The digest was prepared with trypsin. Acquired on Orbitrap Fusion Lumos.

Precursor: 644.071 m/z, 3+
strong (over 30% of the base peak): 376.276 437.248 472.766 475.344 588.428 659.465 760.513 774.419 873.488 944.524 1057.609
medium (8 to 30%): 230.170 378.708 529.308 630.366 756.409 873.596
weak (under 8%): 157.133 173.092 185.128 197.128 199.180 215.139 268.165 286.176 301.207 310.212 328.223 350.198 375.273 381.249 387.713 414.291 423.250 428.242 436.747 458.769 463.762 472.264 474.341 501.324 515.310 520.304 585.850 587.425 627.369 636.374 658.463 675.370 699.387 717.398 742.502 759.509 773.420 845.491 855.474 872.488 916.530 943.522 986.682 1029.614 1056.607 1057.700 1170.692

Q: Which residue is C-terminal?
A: Lysine (K).

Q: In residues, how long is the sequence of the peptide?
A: 15 residues in total.

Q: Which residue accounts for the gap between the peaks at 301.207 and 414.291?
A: It works out to 113.084, which fits leucine or isoleucine (L/I) (residue mass 113.084).

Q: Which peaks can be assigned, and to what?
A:
376.276 y(1) +K[+229.1629]
475.344 y(2) +V
588.428 y(3) +L
659.465 y(4) +A
760.513 y(5) +T
873.596 y(6) +I
986.682 y(7) +L
301.207 b(1) +[+229.1629]-A
414.291 b(2) +I
501.324 b(3) +S
630.366 b(4) +E
717.398 b(5) +S
774.419 b(6) +G
873.488 b(7) +V
944.524 b(8) +A
1057.609 b(9) +L
1170.692 b(10) +I
742.502 y(5)-H2O
699.387 b(5)-H2O
756.409 b(6)-H2O
855.474 b(7)-H2O
845.491 a(7)
916.530 a(8)
1029.614 a(9)
157.133 AL-CO internal
173.092 TA internal
185.128 AL internal
197.128 IT-H2O internal
215.139 IT internal
268.165 ITA-H2O internal
286.176 ITA internal
310.212 LIT-H2O internal
328.223 LIT internal
230.170 intact tag

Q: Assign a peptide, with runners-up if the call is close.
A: [+229.1629]-AISESGVALITALVK[+229.1629] (prob. 0.99)

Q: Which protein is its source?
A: Carboxylic ester hydrolase (CES1, A0ABI7W0T3), residues 221 to 235 (shared; other genes: 1).